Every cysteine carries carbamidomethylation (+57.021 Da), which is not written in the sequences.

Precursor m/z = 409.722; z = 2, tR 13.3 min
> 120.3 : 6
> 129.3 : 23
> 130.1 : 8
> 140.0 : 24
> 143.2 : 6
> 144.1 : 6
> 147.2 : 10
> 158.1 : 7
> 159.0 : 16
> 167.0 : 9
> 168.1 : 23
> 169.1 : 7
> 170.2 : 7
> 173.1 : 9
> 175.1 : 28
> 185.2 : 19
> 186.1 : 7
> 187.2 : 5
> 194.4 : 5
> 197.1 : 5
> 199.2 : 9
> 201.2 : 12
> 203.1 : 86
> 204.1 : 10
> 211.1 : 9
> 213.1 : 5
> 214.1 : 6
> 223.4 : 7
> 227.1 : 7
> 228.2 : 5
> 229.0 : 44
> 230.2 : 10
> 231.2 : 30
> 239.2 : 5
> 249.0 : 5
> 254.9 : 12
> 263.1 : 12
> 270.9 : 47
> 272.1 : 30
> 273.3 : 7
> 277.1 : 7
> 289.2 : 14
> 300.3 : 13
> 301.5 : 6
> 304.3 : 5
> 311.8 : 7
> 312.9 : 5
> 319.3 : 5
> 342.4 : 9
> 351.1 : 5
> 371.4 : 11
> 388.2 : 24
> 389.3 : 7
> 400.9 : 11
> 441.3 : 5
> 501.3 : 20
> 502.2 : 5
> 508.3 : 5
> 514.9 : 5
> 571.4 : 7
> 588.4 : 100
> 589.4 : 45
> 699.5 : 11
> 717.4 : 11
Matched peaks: 717.4 [y7] | 203.1 [b2 +TT] | 304.3 [b3 +T] | 158.1 [y1-NH3] | 185.2 [b2-H2O] | 175.1 [y1 or a2] | 400.9 [precursor-H2O(2+)]
Hits:
* TTTSGVPR | 80%
* TEERVGK | 5%
Another sequence also explains some of the peaks.

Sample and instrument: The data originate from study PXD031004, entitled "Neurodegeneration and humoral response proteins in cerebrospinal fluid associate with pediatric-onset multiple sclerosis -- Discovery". Sample organism: Homo sapiens. The sample: material: cerebrospinal fluid; time: first demyelinating attack. The digesting enzyme was trypsin. What were the spectra measured on? Orbitrap Fusion. The fragment scans are low resolution (about ±0.5 m/z).